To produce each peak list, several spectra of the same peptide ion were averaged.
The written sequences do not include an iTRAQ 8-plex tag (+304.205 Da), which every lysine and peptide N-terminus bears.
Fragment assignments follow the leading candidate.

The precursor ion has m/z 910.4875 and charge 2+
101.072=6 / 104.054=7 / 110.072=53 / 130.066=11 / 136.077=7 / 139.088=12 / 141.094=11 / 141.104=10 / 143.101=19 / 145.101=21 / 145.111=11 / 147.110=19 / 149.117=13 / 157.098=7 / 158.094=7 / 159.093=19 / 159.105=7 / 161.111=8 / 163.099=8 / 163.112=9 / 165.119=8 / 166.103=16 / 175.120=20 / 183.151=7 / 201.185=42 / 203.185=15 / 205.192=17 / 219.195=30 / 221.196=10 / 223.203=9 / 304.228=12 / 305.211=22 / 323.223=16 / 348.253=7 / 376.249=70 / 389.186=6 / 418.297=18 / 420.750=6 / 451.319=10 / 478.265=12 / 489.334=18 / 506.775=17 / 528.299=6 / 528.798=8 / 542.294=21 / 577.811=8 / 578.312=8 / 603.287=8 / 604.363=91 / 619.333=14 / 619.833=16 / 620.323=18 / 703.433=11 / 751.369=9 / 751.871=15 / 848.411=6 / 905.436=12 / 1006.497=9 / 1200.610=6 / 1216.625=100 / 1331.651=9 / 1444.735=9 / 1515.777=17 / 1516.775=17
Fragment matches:
175.120 → y1 +R
620.323 → y5
751.369 → y6 +M
848.411 → y7 +P
905.436 → y8 +G
1006.497 → y9 +T
1216.625 → y11 +PL
1331.651 → y12 +D
1444.735 → y13 +L
376.249 → b1 +A
489.334 → b2 +L
604.363 → b3 +D
158.094 → y1-NH3
603.287 → y5-NH3
348.253 → a1
389.186 → internal PYQ
101.072 → Imm-Q
104.054 → Imm-M
136.077 → Imm-Y
305.211 → whole tag
Candidate peptides:
  ALDPLTGPMPYQGR (99%)
Mods: only the fixed ones
Molecular formula: C74[13C]7H130N21[15N]O23S
Intensity explained: 41%
Bonds covered: 9 of 13
Organism: Escherichia coli

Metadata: Species of origin: Escherichia coli. Fragmented by HCD.